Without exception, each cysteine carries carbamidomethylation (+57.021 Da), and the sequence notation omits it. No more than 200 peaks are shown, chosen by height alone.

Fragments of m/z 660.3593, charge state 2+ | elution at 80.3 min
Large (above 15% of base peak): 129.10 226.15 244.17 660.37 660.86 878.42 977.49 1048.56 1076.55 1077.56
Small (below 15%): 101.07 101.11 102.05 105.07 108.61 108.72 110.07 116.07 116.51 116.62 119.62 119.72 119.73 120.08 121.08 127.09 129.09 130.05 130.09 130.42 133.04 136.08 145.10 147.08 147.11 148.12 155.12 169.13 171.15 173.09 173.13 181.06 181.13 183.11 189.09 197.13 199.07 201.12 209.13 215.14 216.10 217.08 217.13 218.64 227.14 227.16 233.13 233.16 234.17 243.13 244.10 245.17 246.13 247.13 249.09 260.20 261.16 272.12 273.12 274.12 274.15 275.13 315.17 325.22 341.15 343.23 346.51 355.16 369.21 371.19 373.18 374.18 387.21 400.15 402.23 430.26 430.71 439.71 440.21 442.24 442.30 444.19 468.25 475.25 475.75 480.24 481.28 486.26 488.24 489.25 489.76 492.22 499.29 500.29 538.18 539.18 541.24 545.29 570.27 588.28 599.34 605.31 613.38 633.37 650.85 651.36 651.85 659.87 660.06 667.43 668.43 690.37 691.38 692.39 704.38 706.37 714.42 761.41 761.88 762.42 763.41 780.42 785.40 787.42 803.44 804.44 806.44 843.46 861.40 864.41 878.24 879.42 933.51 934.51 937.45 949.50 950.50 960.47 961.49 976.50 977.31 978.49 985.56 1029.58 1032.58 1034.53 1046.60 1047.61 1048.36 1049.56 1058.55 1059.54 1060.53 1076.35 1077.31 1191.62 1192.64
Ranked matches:
  CLLYRGDVVPK	99%
Mods: only the fixed ones
Theoretical neutral mass: 1318.7067 Da
Error: -2.0 ppm
Measured neutral mass: 1318.704 Da
Termini: one end was not made by the enzyme
Order taken from the database: C1-L2, Y4-R5, G6-D7
Peak assignments:
ion	m/z
y1	147.11
y2	244.17
y3	343.23
y4	442.30
y8	933.51
y9	1046.60
b2	274.12
b3	387.21
b5	706.37
b7	878.42
b7++	439.71
b8	977.49
b8++	489.25
b9	1076.55
y1-H2O	129.10
y1-NH3	130.09
y2-H2O	226.15
y2-NH3	227.14
y3-H2O	325.22
b7-H2O++	430.71
b8-H2O++	480.24
b9-H2O	1058.55
b9-NH3	1059.54
a1	133.04
a2	246.13
a9	1048.56
p-H2O++	651.36
int. VP-CO	169.13
int. VP	197.13
int. GDV	272.12
int. GDVV	371.19
int. YRGD	492.22
immonium K	101.11
immonium Y	136.08
y1 iso1	148.12
y2-H2O iso1	227.16
y2 iso1	245.17
a2 iso1	247.13
b2 iso1	275.13
b7++ iso1	440.21
p-H2O++ iso1	651.85
b7 iso1	879.42
y8 iso1	934.51
b8 iso1	978.49
y9 iso1	1047.61
a9 iso1	1049.56
b9 iso1	1077.56

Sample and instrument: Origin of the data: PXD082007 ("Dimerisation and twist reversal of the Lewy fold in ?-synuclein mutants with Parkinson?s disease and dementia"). The biological source of the sample is Homo sapiens. Sample details: material: brain; extract: sarkosyl-insoluble fraction; method: label-free LC-MS/MS, Q Exactive Plus. The digest was prepared with trypsin. Precursors were fragmented using HCD.